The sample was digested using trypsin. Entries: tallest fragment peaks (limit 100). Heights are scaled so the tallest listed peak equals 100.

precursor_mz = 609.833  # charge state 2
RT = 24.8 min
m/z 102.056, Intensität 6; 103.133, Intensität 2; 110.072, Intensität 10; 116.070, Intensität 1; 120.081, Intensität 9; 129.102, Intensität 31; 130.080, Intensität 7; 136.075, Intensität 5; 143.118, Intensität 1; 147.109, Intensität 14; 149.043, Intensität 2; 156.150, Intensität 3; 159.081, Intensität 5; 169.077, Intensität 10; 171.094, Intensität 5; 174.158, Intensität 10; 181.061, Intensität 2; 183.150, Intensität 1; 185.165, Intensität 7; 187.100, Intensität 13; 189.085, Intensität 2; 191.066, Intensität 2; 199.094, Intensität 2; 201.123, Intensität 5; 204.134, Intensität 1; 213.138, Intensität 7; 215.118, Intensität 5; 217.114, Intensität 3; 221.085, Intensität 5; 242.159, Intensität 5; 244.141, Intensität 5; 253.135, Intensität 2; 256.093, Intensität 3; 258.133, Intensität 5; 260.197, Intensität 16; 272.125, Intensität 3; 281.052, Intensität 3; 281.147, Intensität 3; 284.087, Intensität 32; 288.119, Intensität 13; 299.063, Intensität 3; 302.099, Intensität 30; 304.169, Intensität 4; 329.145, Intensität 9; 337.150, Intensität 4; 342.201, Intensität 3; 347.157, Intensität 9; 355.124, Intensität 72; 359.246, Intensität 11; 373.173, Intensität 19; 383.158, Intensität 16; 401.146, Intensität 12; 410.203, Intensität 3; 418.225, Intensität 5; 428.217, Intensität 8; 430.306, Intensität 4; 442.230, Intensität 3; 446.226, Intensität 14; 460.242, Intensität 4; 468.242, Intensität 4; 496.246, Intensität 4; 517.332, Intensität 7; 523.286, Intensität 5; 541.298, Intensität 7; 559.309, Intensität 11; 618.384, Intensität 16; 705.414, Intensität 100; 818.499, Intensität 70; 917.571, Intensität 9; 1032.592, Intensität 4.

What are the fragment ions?
ion	m/z
a1	102.06
y1-H2O	129.10
int ST	189.09
int IS	201.12
y2	260.20
int GDV	272.13
b3-H2O	284.09
b3	302.10
int STSA	347.16
b4-H2O	383.16
y4	430.31
b5-H2O	496.25
y5	517.33
y6	618.38
y7	705.41
y8	818.50
y9	917.57
y10	1032.59

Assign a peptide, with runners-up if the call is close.
EGDVISTSAVIK
Match confidence: confident

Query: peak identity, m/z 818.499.
It is y8 at m/z 818.499: the last 8 residues (ISTSAVIK), charge 1+.

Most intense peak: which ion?
m/z: 705.414 | Ion: y7 | Description: the last 7 residues (STSAVIK), charge 1+

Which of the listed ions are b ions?
b3.

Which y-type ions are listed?
y2, y4, y5, y6, y7, y8, y9 and y10.